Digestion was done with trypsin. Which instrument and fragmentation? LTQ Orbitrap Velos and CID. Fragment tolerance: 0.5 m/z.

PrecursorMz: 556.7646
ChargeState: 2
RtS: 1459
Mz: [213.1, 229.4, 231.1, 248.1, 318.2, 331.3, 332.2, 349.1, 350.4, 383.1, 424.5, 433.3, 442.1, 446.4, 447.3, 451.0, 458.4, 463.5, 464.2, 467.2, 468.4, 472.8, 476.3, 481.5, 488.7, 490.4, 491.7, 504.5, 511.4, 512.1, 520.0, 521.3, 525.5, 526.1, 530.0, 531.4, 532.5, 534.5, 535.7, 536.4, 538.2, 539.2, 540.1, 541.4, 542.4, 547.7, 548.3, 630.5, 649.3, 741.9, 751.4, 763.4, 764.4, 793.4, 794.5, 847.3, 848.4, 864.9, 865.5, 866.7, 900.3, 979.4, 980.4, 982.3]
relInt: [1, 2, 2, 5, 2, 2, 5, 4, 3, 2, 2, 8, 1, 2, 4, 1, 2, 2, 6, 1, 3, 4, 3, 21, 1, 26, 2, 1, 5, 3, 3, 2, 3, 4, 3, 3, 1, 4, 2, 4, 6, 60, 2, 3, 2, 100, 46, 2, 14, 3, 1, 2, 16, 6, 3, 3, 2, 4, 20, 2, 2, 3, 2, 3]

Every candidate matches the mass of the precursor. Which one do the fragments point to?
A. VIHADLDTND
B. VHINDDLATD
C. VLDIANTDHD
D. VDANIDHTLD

(A)

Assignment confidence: 99%
Marked peaks:
248.1 → y2
349.1 → y3
464.2 → y4
763.4 → y7
350.4 → b3
536.4 → b5
649.3 → b6
764.4 → b7
865.5 → b8
979.4 → b9
490.4 → b9++
447.3 → y4-NH3
481.5 → b9-H2O++
547.7 → p-H2O++
980.4 → b9 isotope